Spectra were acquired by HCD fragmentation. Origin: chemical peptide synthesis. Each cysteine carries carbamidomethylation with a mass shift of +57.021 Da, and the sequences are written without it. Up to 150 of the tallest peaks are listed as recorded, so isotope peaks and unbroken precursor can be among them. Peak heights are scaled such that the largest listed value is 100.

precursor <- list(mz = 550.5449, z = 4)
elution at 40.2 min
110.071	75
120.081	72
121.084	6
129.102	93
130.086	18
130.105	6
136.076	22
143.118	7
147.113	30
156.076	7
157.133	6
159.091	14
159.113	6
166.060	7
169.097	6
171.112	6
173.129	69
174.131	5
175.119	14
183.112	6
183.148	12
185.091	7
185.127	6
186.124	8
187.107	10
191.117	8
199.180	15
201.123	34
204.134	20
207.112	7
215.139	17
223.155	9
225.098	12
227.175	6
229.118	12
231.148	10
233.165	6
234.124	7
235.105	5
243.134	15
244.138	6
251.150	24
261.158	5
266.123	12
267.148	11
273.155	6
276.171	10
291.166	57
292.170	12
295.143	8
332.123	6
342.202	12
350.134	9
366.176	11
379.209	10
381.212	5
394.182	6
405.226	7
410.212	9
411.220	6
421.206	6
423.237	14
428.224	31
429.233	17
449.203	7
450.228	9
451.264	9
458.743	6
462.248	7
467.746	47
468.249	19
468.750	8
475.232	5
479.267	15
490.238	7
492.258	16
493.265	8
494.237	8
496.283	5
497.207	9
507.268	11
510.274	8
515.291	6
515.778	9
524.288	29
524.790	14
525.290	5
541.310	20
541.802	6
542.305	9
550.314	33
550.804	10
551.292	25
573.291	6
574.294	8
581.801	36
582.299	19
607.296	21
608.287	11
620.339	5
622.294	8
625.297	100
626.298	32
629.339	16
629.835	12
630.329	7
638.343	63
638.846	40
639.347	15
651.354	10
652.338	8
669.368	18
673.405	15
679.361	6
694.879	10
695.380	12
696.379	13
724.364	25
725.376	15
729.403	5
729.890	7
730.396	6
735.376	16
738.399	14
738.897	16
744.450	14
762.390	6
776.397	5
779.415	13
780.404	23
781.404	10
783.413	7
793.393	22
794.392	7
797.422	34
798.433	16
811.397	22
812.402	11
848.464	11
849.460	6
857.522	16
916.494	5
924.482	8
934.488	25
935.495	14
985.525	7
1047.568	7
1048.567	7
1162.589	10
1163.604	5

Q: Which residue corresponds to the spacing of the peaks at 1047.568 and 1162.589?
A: Difference 115.021, in line with aspartate (D) (residue mass 115.027).

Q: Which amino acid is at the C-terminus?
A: Lysine (K)

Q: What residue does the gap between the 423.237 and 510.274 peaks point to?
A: Difference 87.037, in line with serine (S) (residue mass 87.032).

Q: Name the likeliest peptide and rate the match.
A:
1. KFFSDVSILDLHQQLHSGK - almost certain, 99%

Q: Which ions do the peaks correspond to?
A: 110.071 -> immonium H, 120.081 -> immonium F, 121.084 -> immonium F 13C, 129.102 -> y1-H2O, 130.086 -> y1-NH3, 130.105 -> y1-H2O 13C, 147.113 -> y1, 173.129 -> int SI-CO, 174.131 -> int SI-CO 13C, 183.112 -> int SI-H2O, 186.124 -> y2-H2O, 187.107 -> y2-NH3, 199.180 -> int IL-CO, 201.123 -> int SI, 204.134 -> y2, 207.112 -> int FS-CO, 223.155 -> int LH-CO, 225.098 -> int HS, 227.175 -> int IL, 229.118 -> int LD, 235.105 -> int FS, 251.150 -> int LH, 266.123 -> int HQ, 267.148 -> int FF-CO, 273.155 -> y3-H2O, 276.171 -> b2, 291.166 -> y3, 292.170 -> y3 13C, 295.143 -> int FF, 332.123 -> int FSD-H2O, 342.202 -> int ILD, 350.134 -> int FSD, 366.176 -> int DLH, 379.209 -> int LHQ, 394.182 -> int HQQ, 405.226 -> b3-H2O, 410.212 -> y4-H2O, 423.237 -> b3, 428.224 -> y4, 429.233 -> int SILD, 449.203 -> int FSDV, 458.743 -> y8-H2O^2+, 467.746 -> y8^2+, 468.249 -> y8^2+ 13C, 468.750 -> y8^2+ 13C2, 492.258 -> b4-H2O, 493.265 -> b4-H2O 13C, 494.237 -> int DLHQ, 507.268 -> int LHQQ, 510.274 -> b4, 515.778 -> y9-NH3^2+, 524.288 -> y9^2+, 524.790 -> y9^2+ 13C, 525.290 -> y9^2+ 13C2, 541.310 -> y5, 573.291 -> y10-NH3^2+, 581.801 -> y10^2+, 582.299 -> y10^2+ 13C, 625.297 -> b5, 626.298 -> b5 13C, 629.339 -> y11-H2O^2+, 629.835 -> y11-H2O^2+ 13C, 638.343 -> y11^2+, 638.846 -> y11^2+ 13C, 639.347 -> y11^2+ 13C2, 651.354 -> y6-H2O, 652.338 -> y6-NH3, 669.368 -> y6, 694.879 -> y12^2+, 695.380 -> y12^2+ 13C, 724.364 -> b6, 729.403 -> y13-H2O^2+, 729.890 -> y13-NH3^2+, 730.396 -> y13-NH3^2+ 13C, 738.399 -> y13^2+, 738.897 -> y13^2+ 13C, 779.415 -> y7-H2O, 780.404 -> y7-NH3, 781.404 -> y7-NH3 13C, 793.393 -> b7-H2O, 794.392 -> b7-H2O 13C, 797.422 -> y7, 811.397 -> b7, 812.402 -> b7 13C, 924.482 -> b8, 934.488 -> y8, 935.495 -> y8 13C, 1047.568 -> y9, 1048.567 -> y9 13C, 1162.589 -> y10

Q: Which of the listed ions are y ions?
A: y1, y2, y3, y4, y5, y6, y7, y8, y9, y10, y11, y12 and y13.

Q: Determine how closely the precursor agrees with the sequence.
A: The mass error is +0.9 ppm, as the calculated m/z is 550.5444.

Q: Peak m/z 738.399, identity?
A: Peak m/z 738.399 -> y13^2+: the last 13 residues (SILDLHQQLHSGK), charge 2+.

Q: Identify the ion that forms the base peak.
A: Assignment for m/z 625.297: b5, i.e. the first 5 residues (KFFSD), charge 1+.